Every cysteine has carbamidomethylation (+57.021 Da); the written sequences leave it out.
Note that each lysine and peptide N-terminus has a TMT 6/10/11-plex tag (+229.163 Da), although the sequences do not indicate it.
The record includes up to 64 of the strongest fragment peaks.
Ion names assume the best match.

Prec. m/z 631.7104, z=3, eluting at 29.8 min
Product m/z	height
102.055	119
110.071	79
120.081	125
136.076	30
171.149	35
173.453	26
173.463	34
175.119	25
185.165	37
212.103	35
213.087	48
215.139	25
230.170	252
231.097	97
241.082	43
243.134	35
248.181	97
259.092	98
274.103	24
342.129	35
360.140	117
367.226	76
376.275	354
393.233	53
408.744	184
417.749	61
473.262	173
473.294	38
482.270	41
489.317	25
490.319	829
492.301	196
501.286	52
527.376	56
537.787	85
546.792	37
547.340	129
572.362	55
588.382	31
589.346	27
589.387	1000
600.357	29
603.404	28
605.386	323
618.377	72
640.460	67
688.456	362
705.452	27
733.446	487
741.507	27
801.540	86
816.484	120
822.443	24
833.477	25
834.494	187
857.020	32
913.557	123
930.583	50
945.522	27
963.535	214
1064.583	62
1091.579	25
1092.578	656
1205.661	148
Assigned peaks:
- 376.275: y1 +K
- 490.319: y2 +N
- 589.387: y3 +V
- 688.456: y4 +V
- 801.540: y5 +L
- 930.583: y6 +E
- 393.233: b1 +Y
- 492.301: b2 +V
- 605.386: b3 +L
- 733.446: b4 +Q
- 834.494: b5 +T
- 963.535: b6 +E
- 1092.578: b7 +E
- 1205.661: b8 +L
- 473.294: y2-NH3
- 572.362: y3-NH3
- 913.557: y6-NH3
- 816.484: b5-H2O
- 945.522: b6-H2O
- 705.452: a4
- 1064.583: a7
- 213.087: internal TE-H2O
- 215.139: internal EL-CO
- 231.097: internal TE
- 241.082: internal EE-H2O
- 243.134: internal EL
- 259.092: internal EE
- 342.129: internal TEE-H2O
- 360.140: internal TEE
- 102.055: imm E
- 136.076: imm Y
- 230.170: cleaved tag
Best hit: YVLQTEELVVNK
Match confidence: very strong, 99%
Precursor error: +3.6 ppm
Matched intensity: 78%
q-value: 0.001
From protein: Semenogelin-2 (SEMG2, Q02383)
Protein positions: 194-205
Organism: Homo sapiens
Measured neutral mass: 1892.109 Da
Specificity: one end was not made by the enzyme
Order taken from the database: none

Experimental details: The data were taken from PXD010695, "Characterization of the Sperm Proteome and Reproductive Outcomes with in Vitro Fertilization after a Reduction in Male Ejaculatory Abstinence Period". Sampled organism(s): Homo sapiens. The sample: material: sperm from semen; clinical group: normal. The enzyme used for digestion was trypsin. MS instrument: Orbitrap Fusion | fragmentation: HCD.